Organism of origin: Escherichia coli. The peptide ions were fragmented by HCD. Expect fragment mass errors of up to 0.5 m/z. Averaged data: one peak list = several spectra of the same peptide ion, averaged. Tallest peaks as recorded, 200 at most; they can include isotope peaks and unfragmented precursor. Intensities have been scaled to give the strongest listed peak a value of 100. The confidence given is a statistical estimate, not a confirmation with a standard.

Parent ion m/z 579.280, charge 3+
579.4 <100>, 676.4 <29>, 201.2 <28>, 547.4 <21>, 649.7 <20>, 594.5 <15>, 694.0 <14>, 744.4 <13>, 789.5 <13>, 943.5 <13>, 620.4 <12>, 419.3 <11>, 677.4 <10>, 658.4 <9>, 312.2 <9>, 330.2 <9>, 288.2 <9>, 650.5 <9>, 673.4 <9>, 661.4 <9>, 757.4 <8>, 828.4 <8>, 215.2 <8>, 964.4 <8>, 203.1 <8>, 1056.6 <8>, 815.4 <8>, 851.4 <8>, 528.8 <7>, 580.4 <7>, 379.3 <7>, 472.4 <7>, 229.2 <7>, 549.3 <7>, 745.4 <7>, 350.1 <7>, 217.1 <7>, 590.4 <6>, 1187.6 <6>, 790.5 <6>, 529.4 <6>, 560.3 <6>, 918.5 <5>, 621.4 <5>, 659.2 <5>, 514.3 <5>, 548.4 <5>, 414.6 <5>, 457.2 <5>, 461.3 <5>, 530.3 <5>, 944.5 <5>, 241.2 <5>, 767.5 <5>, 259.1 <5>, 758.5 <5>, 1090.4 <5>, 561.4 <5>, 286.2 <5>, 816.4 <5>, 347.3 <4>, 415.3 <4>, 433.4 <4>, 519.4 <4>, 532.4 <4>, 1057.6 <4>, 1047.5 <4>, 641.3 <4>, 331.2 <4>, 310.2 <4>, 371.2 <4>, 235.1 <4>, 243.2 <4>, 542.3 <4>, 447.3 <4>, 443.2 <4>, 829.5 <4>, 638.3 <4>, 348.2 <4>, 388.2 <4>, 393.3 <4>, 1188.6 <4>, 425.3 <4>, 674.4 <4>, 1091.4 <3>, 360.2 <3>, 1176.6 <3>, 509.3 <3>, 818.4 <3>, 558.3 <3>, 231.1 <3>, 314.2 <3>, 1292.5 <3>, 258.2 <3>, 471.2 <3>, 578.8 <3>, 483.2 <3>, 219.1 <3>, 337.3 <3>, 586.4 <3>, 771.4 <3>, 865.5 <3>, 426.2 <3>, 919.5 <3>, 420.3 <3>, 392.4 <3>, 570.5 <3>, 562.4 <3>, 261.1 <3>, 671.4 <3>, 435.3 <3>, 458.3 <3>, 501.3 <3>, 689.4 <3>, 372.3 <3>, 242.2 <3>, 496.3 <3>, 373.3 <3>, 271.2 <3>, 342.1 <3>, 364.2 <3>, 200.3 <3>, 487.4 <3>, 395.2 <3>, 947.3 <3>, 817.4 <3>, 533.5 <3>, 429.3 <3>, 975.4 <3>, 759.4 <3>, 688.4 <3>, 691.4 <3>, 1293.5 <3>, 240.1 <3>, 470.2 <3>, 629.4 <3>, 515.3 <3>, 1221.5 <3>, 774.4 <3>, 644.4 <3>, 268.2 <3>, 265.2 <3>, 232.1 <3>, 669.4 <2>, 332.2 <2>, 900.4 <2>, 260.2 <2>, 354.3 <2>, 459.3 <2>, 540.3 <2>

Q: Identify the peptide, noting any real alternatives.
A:
1. LSEMVEEELEQMIR	99%

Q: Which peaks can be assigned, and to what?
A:
b2 201.2
y2 288.2
b3-H2O 312.2
b3 330.2
y3 419.3
y3 isotope 420.3
b4-H2O 443.2
b4 461.3
y4-H2O 529.4
b5-H2O 542.3
y4 547.4
y4 isotope 548.4
b5 560.3
y10++ 638.3
y5-H2O 658.4
y5-H2O isotope 659.2
b6-H2O 671.4
y5 676.4
y5 isotope 677.4
b6 689.4
y6-H2O 771.4
y6 789.5
y6 isotope 790.5
b7 818.4
y7 918.5
y7 isotope 919.5
y8 1047.5
y9 1176.6

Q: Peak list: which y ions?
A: y2, y3, y4, y5, y6, y7, y8, y9 and y10.

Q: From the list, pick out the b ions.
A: b2, b3, b4, b5, b6 and b7.